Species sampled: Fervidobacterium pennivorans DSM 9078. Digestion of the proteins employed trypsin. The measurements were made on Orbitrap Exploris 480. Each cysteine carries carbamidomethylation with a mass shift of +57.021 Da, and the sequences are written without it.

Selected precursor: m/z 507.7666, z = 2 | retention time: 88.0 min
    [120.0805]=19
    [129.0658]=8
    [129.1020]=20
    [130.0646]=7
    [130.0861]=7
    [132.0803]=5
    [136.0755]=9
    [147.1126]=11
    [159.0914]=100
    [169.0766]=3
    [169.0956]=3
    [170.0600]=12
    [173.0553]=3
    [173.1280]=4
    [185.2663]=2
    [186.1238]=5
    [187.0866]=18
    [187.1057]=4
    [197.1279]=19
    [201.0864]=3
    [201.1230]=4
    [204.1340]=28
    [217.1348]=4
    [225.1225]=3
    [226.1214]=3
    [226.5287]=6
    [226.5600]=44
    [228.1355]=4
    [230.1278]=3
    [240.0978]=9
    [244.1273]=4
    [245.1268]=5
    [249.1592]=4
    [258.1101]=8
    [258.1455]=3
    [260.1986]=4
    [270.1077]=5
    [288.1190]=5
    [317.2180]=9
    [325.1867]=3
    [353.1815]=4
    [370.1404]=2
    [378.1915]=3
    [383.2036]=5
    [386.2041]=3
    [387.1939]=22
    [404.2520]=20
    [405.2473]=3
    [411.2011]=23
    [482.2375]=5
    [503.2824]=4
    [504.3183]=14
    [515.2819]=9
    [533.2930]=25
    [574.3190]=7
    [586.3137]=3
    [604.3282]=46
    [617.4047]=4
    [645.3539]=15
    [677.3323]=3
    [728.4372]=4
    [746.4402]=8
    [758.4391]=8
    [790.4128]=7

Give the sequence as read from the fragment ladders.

Since the precursor at m/z 507.7666 has charge 2+, its neutral mass is 1013.519 Da.

y fragments, read from the C-terminus, starting with one water and one proton (19.018):
y1 147.1126: +128.0948 = K
y2 204.1340: +57.0214 = G
y3 317.2180: +113.0840 = L/I
y4 404.2520: +87.0340 = S
y5 533.2930: +129.0410 = E
y6 604.3282: +71.0352 = A
y7 790.4128: +186.0846 = W
Mass difference, last y ion to MH+: 224.11 = a stretch that the mass alone does not identify

In the b series, reading runs from the N-terminus and begins at a proton (1.007):
b? 225.1225: +224.1152 = a stretch that the mass alone does not identify
b? 411.2011: +186.0786 = W
b? 482.2375: +71.0364 = A

That gives [224.1152]WAESLGK; these steps do not settle the rest. L is written for L/I.

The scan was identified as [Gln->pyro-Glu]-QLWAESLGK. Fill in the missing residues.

- [Gln->pyro-Glu]-QL: calculated 224.116, observed 224.1152
Total: 1013.518 Da calculated, 1013.519 Da from the precursor.

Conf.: very strong
Peaks accounted for: {"129.1020": "y1-H2O+", "130.0861": "y1-NH3+", "147.1126": "y1+", "159.0914": "Imm-W", "173.1280": "int(SL-CO)", "186.1238": "y2-H2O+", "187.1057": "y2-NH3+", "197.1279": "a2+", "201.0864": "int(AE)", "201.1230": "int(SL)", "204.1340": "y2+", "225.1225": "b2+", "258.1455": "y5-H2O++", "270.1077": "int(AES-H2O)", "288.1190": "int(AES)", "317.2180": "y3+", "383.2036": "a3+", "387.1939": "y7-NH3++", "404.2520": "y4+", "411.2011": "b3+", "482.2375": "b4+", "515.2819": "y5-H2O+", "533.2930": "y5+", "586.3137": "y6-H2O+", "604.3282": "y6+", "790.4128": "y7+"}